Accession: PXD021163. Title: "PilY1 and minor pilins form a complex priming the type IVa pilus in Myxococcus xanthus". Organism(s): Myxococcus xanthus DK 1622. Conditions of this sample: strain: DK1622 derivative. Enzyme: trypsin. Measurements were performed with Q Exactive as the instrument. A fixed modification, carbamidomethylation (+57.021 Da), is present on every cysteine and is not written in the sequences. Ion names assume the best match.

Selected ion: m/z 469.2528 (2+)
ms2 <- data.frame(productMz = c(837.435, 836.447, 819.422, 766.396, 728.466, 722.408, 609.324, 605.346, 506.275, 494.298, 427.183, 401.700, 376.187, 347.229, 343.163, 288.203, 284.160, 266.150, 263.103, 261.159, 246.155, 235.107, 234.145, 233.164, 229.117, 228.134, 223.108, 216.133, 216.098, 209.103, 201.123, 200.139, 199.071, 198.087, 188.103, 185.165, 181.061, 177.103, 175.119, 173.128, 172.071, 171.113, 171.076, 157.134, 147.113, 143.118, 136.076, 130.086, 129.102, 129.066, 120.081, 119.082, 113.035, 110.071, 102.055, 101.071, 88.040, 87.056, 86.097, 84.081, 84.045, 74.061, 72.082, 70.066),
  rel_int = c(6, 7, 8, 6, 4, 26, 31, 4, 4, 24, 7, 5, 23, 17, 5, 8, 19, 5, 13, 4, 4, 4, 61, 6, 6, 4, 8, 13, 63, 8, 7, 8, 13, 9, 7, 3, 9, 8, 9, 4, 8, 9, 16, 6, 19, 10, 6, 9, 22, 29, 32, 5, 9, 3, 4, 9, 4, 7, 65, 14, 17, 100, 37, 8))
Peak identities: 147.113: y1, 234.145: y2, 347.229: y3, 494.298: y4, 609.324: y5, 722.408: y6, 836.447: y7, 216.098: b2, 129.102: y1-H2O, 130.086: y1-NH3, 216.133: y2-H2O, 819.422: y7-NH3, 198.087: b2-H2O, 199.071: b2-NH3, 427.183: b4-NH3, 74.061: a1, 188.103: a2, 173.128: internal-IS-CO, 200.139: internal-NI-CO, 201.123: internal-IS, 228.134: internal-NI, 229.117: internal-ID, 233.164: internal-FI-CO, 235.107: internal-DF-CO, 261.159: internal-FI, 263.103: internal-DF, 343.163: internal-NID, 376.187: internal-IDF, 84.081: immonium K-NH3, 86.097: immonium L/I, 87.056: immonium N, 88.040: immonium D, 120.081: immonium F
Match: TNIDFISK, 99%
Theoretical neutral mass: 936.4916 Da; Error: -0.6 ppm; Share of listed intensity explained: 69%; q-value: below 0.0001; Protein match: Protein-export membrane protein SecF (secF, Q1D3B7); Organism: Myxococcus xanthus; Neutral mass: 936.491 Da